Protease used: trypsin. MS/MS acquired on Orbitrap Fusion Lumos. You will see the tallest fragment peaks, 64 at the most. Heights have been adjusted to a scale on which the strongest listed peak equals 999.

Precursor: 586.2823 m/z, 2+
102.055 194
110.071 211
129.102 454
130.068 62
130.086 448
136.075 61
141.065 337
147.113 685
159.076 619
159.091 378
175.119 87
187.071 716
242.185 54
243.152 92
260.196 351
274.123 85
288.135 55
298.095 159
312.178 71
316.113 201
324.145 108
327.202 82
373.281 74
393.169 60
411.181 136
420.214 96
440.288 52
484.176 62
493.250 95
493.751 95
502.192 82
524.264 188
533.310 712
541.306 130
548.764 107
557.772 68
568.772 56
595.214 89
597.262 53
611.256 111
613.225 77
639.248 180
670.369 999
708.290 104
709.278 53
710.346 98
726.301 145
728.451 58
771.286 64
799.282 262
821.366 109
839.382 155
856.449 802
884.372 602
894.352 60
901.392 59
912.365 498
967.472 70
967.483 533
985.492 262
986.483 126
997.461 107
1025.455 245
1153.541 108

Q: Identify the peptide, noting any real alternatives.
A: GEEWHC(+57.02)LLK
Confidence: 0.99
Next best: -

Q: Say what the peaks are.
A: imm E at 102.06; imm H at 110.07; y1-H2O at 129.10; y1-NH3 at 130.09; y1 at 147.11; a2 at 159.08; imm W at 159.09; b2 at 187.07; y2-H2O at 242.19; y2 at 260.20; C(+57.02)L internal at 274.12; HC(+57.02) internal at 298.10; b3 at 316.11; WH internal at 324.15; y3 at 373.28; HC(+57.02)L internal at 411.18; y6-NH3^2 at 420.21; WHC(+57.02) internal at 484.18; y7^2 at 493.25; y7^2+i at 493.75; b4 at 502.19; HC(+57.02)LL internal at 524.26; y4 at 533.31; y8-H2O^2 at 548.76; y8^2 at 557.77; WHC(+57.02)L internal at 597.26; a5 at 611.26; b5 at 639.25; y5 at 670.37; a6 at 771.29; b6 at 799.28; y6 at 856.45; a7 at 884.37; b7-H2O at 894.35; b7 at 912.37; y7-H2O at 967.48; y7 at 985.49; a8 at 997.46; b8 at 1025.46